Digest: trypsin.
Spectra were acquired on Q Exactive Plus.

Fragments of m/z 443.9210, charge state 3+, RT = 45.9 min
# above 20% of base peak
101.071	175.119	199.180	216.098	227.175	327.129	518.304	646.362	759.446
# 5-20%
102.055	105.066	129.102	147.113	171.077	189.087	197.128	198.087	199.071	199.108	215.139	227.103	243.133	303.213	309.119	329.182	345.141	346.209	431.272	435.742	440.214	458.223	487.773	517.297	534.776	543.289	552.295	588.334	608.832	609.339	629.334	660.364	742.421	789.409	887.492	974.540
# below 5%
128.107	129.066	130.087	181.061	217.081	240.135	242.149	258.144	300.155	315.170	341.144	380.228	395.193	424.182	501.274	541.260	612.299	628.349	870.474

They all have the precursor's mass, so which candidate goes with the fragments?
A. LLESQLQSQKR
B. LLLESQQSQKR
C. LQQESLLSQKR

A, sequence LLESQLQSQKR. b and y ions matched to peaks: 12 for A, 8 for B and 6 for C.

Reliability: confident, 99%
Labelled peaks: 199.180 (a_2+), 646.362 (y_5+), 518.304 (y_4+), 759.446 (y_6+), 327.129 (internal ESQ-H2O), 101.071 (imm(Q)), 175.119 (y_1+), 216.098 (internal SQ), 227.175 (b_2+), 215.139 (internal LE-CO), 974.540 (y_8+), 243.133 (internal LE), 487.773 (y_8++), 552.295 (y_9++), 543.289 (y_9-H2O++), 345.141 (internal ESQ), 629.334 (y_5-NH3+), 199.071 (internal ES-H2O), 303.213 (y_2+), 102.055 (imm(E)), 431.272 (y_3+), 609.339 (y_10++ isotope), 608.832 (y_10++), 742.421 (y_6-NH3+), 435.742 (y_7-NH3++), 329.182 (internal SQL), 198.087 (internal SQ-H2O), 458.223 (internal LESQ), 189.087 (internal ES-CO), 315.170 (y_5-NH3++), 870.474 (y_7-NH3+), 501.274 (y_4-NH3+), 628.349 (y_5-H2O+), 242.149 (internal QL), 217.081 (internal ES), 380.228 (y_6++)